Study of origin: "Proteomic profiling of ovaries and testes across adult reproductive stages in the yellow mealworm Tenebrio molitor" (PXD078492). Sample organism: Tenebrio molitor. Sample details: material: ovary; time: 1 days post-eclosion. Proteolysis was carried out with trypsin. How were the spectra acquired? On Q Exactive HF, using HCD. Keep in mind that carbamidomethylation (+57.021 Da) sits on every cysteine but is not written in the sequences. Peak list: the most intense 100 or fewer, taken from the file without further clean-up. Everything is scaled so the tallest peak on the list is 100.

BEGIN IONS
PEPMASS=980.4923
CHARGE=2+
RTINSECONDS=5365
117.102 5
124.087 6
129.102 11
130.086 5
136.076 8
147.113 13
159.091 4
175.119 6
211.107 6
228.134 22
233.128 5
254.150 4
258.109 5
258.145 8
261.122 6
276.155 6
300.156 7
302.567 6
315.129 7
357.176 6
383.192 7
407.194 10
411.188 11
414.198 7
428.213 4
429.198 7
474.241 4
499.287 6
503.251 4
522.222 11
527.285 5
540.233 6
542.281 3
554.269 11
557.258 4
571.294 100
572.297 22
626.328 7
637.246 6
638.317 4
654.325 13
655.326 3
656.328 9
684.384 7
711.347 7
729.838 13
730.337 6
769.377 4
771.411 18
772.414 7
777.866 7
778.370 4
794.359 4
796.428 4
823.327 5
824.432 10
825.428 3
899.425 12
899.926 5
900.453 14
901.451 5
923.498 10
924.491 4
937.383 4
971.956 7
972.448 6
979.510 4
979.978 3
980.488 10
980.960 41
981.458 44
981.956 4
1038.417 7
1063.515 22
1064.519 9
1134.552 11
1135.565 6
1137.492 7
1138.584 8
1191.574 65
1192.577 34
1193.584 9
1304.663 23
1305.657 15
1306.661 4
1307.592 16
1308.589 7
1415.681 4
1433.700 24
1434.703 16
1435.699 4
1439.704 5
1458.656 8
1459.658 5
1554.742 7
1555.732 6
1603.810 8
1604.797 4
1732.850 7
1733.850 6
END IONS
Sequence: VQEGIEIGAYESIPGNQR
Confidence in the match: very high, 99%
Calculated monoisotopic mass: 1958.9698 Da
Matched intensity: 56%
Bonds covered: 14 of 17
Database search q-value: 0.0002
Measured neutral mass: 1958.970 Da
Peak annotations:
mz,ion
136.076,imm. Y
175.119,y1
211.107,b2-NH3
228.134,b2
258.109,internal QE
300.156,internal EGI
315.129,internal QEG
357.176,b3
414.198,b4
428.213,internal QEGI
429.198,internal EGIE
474.241,y4
499.287,a5
527.285,b5
554.269,y5-NH3
571.294,y5
572.297,y5 isotope
638.317,b6-H2O
656.328,b6
684.384,y6
771.411,y7
772.414,y7 isotope
900.453,y8
901.451,y8 isotope
980.488,precursor^2+
1063.515,y9
1064.519,y9 isotope
1134.552,y10
1135.565,y10 isotope
1191.574,y11
1192.577,y11 isotope
1193.584,y11 2nd isotope
1304.663,y12
1305.657,y12 isotope
1306.661,y12 2nd isotope
1415.681,y13-H2O
1433.700,y13
1434.703,y13 isotope
1435.699,y13 2nd isotope
1603.810,y15
1732.850,y16
1733.850,y16 isotope